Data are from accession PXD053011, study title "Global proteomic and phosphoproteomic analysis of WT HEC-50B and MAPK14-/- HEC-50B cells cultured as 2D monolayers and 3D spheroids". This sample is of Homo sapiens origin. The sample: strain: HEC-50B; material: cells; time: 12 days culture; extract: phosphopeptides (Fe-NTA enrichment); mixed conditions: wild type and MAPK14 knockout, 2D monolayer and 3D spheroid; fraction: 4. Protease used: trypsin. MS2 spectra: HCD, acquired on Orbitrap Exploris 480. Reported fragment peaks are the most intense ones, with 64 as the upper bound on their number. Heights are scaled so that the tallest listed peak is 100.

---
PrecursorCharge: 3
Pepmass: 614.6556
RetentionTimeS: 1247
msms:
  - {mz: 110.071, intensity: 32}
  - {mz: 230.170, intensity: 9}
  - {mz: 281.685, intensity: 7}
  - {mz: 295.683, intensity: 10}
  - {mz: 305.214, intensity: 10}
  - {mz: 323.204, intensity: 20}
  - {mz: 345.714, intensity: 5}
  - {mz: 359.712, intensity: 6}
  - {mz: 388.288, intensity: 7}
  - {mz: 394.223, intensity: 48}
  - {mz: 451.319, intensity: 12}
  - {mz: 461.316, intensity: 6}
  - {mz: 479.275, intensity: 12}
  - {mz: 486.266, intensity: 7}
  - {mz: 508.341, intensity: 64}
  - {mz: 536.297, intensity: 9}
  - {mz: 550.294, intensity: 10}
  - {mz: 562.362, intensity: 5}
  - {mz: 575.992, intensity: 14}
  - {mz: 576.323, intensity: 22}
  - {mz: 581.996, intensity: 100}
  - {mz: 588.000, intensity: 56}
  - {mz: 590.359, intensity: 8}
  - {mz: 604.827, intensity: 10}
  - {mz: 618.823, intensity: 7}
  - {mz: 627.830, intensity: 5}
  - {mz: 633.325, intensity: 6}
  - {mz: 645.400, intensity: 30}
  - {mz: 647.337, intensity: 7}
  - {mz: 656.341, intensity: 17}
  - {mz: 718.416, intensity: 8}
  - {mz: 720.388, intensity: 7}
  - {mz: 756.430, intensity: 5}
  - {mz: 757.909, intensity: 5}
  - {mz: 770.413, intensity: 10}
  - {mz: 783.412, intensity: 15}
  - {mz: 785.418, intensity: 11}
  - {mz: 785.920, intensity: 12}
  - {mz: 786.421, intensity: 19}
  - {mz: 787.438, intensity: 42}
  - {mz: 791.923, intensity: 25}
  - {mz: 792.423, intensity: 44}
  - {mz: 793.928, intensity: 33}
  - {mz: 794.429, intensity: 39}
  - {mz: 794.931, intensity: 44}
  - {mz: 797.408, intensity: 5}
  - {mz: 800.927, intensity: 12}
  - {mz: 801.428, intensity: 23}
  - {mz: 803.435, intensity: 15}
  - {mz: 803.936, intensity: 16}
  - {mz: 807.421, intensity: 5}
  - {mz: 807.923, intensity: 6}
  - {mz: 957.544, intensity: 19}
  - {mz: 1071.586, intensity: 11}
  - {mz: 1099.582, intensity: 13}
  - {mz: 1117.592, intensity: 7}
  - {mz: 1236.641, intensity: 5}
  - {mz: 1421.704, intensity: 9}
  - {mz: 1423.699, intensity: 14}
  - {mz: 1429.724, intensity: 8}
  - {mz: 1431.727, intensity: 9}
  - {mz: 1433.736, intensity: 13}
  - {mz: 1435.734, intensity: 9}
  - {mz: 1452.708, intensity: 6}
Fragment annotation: 451.319 y1, 508.341 y2, 645.400 y3, 323.204 y3++, 957.544 y6, 479.275 y6++, 461.316 b1, 590.359 b2, 295.683 b2++, 718.416 b3, 359.712 b3++, 756.430 y4-NH3, 787.438 b4-H3PO4, 394.223 b4-H3PO4++, 486.266 b6-H3PO4++, 1099.582 b7-H3PO4, 550.294 b7-H3PO4++, 1236.641 b8-H3PO4, 618.823 b8-H3PO4++, 647.337 b9-H3PO4++, 562.362 a2, 581.996 precursor-H3PO4+++, 110.071 imm H, 305.214 tag ion
Best candidate: [TMTpro]-REQS[Phospho]PSQHGK[TMTpro] (99%)
PTMs: a TMTpro tag on the N-terminus, phosphorylation on S4 and a TMTpro tag on K10; Chemical formula: C62[13C]14H127N20[15N]4O26P; Calculated monoisotopic mass: 1840.9442 Da; Mass error: +0.4 ppm; Intensity explained: 45%; Backbone bonds with an ion: 7 of 9; Source protein: Calmodulin-regulated spectrin-associated protein 1 (CAMSAP1, Q5T5Y3); Residues: 859-868; Observed mass: 1840.945 Da; Stretches of unproven order: P5-Q7